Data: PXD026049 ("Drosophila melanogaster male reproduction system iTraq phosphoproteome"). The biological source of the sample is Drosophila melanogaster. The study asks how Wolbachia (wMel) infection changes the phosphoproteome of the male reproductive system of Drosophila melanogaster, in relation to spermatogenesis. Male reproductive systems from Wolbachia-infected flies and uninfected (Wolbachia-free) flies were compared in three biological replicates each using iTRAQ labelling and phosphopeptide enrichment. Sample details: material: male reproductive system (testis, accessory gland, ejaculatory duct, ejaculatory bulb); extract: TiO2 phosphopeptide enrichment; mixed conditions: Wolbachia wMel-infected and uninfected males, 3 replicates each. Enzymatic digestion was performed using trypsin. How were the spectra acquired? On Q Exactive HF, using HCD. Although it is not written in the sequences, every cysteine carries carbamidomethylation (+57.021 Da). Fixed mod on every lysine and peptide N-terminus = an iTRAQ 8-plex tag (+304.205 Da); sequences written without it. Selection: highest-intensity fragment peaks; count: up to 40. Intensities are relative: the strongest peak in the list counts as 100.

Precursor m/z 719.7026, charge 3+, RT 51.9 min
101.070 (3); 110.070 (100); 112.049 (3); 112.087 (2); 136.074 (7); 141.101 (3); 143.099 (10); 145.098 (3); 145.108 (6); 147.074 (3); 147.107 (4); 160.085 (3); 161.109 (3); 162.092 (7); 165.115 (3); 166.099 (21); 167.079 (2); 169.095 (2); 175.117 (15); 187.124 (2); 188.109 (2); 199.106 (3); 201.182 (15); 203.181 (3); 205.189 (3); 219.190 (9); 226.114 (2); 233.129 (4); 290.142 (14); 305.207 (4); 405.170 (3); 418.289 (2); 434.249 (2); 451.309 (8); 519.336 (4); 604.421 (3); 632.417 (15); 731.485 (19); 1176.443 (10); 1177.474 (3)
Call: TLIVHLPESEDVDDDR (good)
Theoretical neutral mass: 2156.0904 Da; Intensity explained: 57%; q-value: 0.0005; Protein match: Proteasomal ubiquitin receptor ADRM1 homolog (Rpn13, Q7K2G1); Location: 268-283; Order taken from the database: T1-L2, H5-L6, P7-D13
Explained peaks: [(110.070, "imm H"), (112.087, "imm R-NH3"), (175.117, "y1"), (290.142, "y2"), (305.207, "intact tag"), (405.170, "y3"), (519.336, "b2"), (604.421, "a3"), (632.417, "b3"), (731.485, "b4"), (1176.443, "y10")]